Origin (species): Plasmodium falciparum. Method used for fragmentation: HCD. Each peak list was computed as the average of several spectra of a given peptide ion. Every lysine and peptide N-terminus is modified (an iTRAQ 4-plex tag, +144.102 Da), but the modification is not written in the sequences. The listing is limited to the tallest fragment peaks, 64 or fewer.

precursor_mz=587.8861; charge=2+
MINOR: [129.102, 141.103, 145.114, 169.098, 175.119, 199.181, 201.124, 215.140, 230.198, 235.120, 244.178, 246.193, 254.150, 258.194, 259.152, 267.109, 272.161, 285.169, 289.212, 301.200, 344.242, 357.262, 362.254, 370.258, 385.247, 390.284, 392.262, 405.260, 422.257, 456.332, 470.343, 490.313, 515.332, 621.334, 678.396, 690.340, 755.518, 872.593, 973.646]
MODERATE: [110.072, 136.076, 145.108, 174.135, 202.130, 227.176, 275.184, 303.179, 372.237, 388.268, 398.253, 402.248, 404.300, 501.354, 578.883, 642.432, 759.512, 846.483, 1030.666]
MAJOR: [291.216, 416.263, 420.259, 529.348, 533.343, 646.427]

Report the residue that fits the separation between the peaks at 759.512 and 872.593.
The distance between the peaks is 113.081, which fits the residue mass of leucine or isoleucine (L/I), 113.084.

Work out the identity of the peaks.
y1 +K 291.216, y2 +E 420.259, y3 +L 533.343, y4 +L 646.427, y5 +L 759.512, y6 +L 872.593, y7 +T 973.646, b1 +G 202.130, b2 +T 303.179, b3 +L 416.263, b4 +L 529.348, b5 +L 642.432, b6 +L 755.518, y2-H2O 402.248, y3-H2O 515.332, b2-H2O 285.169, b3-H2O 398.253, a1 174.135, a2 275.184, a3 388.268, a4 501.354, precursor-H2O^2 578.883, int. LL-CO 199.181, int. TL 215.140, int. LL 227.176, whole tag 145.108

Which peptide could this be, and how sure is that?
GTLLLLEK (confident, 99%)

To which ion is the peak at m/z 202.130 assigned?
m/z 202.130 is assigned as b1, that is, the first residue (G), charge 1+.

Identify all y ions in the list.
y1, y2, y3, y4, y5, y6 and y7.

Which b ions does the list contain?
b1, b2, b3, b4, b5 and b6.